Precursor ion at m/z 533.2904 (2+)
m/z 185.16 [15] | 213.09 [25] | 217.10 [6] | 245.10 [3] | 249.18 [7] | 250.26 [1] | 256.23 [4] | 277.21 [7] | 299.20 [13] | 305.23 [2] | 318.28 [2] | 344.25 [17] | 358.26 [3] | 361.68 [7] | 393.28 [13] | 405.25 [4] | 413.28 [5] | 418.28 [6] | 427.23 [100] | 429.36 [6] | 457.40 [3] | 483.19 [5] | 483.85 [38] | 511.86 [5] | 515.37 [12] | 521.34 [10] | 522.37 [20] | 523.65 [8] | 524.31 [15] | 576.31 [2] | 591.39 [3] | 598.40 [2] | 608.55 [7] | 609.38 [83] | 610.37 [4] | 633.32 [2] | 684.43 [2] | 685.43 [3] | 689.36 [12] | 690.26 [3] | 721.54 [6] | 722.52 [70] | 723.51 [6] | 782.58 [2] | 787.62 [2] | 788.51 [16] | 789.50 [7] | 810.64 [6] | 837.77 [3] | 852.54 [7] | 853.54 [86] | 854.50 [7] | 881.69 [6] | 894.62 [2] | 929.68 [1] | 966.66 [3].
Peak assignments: y1 185.16 | y2 256.23 | y3 393.28 | y4 522.37 | y5 609.38 | y6 722.52 | y7 853.54 | y7^2 427.23 | y8 966.66 | y8^2 483.85 | b2 213.09 | b3 344.25 | b4 457.40 | y5-H2O 591.39 | a4 429.36 | precursor-H2O^2 524.31 | y5 iso1 610.37 | y6 iso1 723.51 | y7 iso1 854.50
Interpretation: VLMLSEHAR[+10.0083] [high]
Mods: a heavy SILAC label on R9
Calculated monoisotopic mass: 1064.5676 Da
Error: -1.3 ppm
Matched intensity: 72%
Cleavages seen: 8 of 8
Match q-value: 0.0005

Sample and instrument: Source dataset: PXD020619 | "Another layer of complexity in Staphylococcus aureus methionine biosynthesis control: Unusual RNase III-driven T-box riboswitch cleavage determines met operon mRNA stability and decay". The sample analysed here came from Staphylococcus aureus subsp. aureus str. Newman. Sample details: strain: Newman; material: cells; medium: chemically defined medium without methionine; treatment: methionine addition after methionine deprivation; dose: 10 mM methionine. Cleavage enzyme: trypsin. The fragment scans are low resolution (about ±0.5 m/z).